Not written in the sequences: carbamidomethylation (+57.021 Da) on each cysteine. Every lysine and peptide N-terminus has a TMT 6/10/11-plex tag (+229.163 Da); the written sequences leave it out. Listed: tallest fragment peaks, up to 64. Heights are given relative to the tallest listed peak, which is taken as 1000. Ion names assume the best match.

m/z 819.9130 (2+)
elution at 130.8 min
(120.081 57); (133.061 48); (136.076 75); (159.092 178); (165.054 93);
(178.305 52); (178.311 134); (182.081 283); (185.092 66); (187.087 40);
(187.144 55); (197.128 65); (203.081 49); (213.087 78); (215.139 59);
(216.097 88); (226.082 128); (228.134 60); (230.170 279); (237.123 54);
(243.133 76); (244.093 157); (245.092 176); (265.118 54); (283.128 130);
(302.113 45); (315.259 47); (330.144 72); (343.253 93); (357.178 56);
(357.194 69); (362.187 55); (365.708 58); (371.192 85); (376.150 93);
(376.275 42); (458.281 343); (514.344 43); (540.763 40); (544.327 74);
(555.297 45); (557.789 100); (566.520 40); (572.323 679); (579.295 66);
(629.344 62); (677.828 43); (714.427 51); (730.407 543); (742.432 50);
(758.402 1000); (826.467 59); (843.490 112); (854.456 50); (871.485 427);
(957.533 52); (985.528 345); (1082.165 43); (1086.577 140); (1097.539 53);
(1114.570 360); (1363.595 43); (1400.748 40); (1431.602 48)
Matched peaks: b4 758.402; b3 572.323; a4 730.407; b5 871.485; b7 1114.570; b6 985.528; b2 458.281; y1 182.081; cleaved tag 230.170; immonium W 159.092; int. NE 244.093; a7 1086.577; y2 283.128; int. NE-H2O 226.082; a5 843.490; b1 343.253; int. NE-CO 216.097; int. EL 243.133; immonium Y 136.076; a3 544.327; int. LN 228.134; int. EL-CO 215.139; int. LNE 357.178; y2-H2O 265.118; b7-NH3 1097.539; a6 957.533; b5-NH3 854.456; a1 315.259; b3-NH3 555.297
Candidate sequences:
#1 LDNWLNELETY 0.99
Mods: only the fixed ones
Calculated mass: 1637.8140 Da
Error: -1.6 ppm
Intensity explained: 73%
Bonds covered: 9 of 10
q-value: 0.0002
Protein match: Ras-related protein Rab-18 (Rab18, P35293)
Protein positions: 99-109
Measured neutral mass: 1637.811 Da
Specificity: one end was not made by the enzyme

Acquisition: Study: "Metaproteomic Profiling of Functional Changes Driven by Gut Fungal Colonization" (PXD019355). This one is from Mus musculus. Digestion enzyme: trypsin. How were the spectra acquired? On Orbitrap Fusion Lumos, using HCD.